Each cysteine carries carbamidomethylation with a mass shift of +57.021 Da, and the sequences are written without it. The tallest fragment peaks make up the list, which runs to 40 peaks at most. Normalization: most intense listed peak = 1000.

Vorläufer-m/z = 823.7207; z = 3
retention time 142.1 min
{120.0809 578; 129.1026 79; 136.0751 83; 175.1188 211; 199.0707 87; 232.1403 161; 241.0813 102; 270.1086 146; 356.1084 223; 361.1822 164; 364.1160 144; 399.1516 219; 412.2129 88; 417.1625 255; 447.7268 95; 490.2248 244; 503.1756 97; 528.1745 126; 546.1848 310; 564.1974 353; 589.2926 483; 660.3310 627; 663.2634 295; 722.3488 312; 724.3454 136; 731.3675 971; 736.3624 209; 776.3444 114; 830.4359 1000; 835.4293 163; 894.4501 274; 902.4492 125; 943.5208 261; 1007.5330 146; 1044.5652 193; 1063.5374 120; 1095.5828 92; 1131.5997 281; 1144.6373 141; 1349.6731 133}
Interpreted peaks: y1 at 175.1188; y2 at 232.1403; y3 at 361.1822; y4 at 490.2248; y5 at 589.2926; y6 at 660.3310; y7 at 731.3675; y8 at 830.4359; y9 at 943.5208; y10 at 1044.5652; y11 at 1131.5997; b4 at 417.1625; b5 at 564.1974; b6 at 663.2634; b7 at 776.3444; b3-H2O at 270.1086; b4-H2O at 399.1516; b5-H2O at 546.1848; SEM(+15.99) internal at 364.1160; imm F at 120.0809
Putative peptide: (+27.99)-TASEM(+15.99)VLADDNFSTIVAAVEEGR (confidence 0.80) / TAS(+27.99)EM(+15.99)VLADDNFSTIVAAVEEGR (confidence 0.05)
Localization is not certain.

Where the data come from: The biological source of the sample is Mus musculus. Sample details: genotype: wild type; material: skeletal muscle; extract: integral membrane fraction (carbonate-extracted); time: adult. The protease here was trypsin.